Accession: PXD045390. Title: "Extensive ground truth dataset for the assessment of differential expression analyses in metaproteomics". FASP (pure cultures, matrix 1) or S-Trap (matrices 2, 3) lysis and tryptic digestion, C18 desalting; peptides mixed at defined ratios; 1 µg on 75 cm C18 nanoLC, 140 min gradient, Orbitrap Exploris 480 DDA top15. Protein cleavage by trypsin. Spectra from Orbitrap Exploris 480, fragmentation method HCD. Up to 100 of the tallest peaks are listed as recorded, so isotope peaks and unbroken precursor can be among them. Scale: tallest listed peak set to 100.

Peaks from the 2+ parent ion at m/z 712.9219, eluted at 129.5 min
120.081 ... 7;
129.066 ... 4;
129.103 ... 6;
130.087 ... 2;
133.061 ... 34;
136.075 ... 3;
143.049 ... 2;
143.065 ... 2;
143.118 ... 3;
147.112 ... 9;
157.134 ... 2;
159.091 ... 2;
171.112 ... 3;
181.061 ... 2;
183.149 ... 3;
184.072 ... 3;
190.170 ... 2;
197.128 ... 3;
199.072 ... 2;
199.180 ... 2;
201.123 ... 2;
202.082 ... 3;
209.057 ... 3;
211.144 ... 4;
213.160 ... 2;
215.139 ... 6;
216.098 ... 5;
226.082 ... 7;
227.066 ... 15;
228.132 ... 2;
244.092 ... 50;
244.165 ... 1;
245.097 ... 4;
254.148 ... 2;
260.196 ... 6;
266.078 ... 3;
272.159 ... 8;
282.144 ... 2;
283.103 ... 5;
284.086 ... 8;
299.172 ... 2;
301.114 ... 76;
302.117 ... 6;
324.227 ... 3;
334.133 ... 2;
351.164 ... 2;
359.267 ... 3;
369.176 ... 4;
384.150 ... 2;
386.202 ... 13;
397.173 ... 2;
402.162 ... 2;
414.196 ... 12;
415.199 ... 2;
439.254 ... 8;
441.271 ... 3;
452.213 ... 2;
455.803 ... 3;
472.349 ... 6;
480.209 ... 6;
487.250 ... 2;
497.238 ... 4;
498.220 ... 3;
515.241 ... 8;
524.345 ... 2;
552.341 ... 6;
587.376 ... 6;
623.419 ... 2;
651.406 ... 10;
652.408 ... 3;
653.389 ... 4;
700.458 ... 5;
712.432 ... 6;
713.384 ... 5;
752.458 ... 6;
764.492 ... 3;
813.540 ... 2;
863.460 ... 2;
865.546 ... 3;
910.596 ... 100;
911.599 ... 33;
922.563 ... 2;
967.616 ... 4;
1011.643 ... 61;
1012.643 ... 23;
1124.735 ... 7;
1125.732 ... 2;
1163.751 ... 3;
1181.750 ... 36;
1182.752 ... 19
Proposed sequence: DQGLTPLLDLVLK 99%
Calculated monoisotopic mass: 1423.8286 Da; Backbone bonds with an ion: 11 of 12; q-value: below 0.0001; Order not fixed by the main ion series: D1-Q2
Peak identities: y8 = 910.596; b3 = 301.114; y9 = 1011.643; b2 = 244.092; y11 = 1181.750; y8 13C = 911.599; y9 13C = 1012.643; y11 13C = 1182.752; b2-NH3 = 227.066; a4 = 386.202; b4 = 414.196; internal PLLDLV = 651.406; y1 = 147.112; internal PLLD = 439.254; b5 = 515.241; b3-NH3 = 284.086; internal GLT = 272.159; y10 = 1124.735; b2-H2O = 226.082; internal LT = 215.139; y4 = 472.349; y5 = 587.376; internal PLLDL = 552.341; b3 13C = 302.117; y1-H2O = 129.103; y2 = 260.196; a2 = 216.098; y6 = 700.458; b3-H2O = 283.103; b5-H2O = 497.238; b2 13C = 245.097; internal PL = 211.144; internal PL-CO = 183.149; internal GL = 171.112; y3 = 359.267; y8++ = 455.803; internal LDLV = 441.271; b5-NH3 = 498.220; internal PLLDLV 13C = 652.408; internal LT-H2O = 197.128; internal PLL = 324.227; internal GL-CO = 143.118; b4 13C = 415.199; y1-NH3 = 130.087; y7 = 813.540; y10 13C = 1125.732; b4-NH3 = 397.173; a5 = 487.250; internal QGL = 299.172; internal LV = 213.160; internal GLT-H2O = 254.148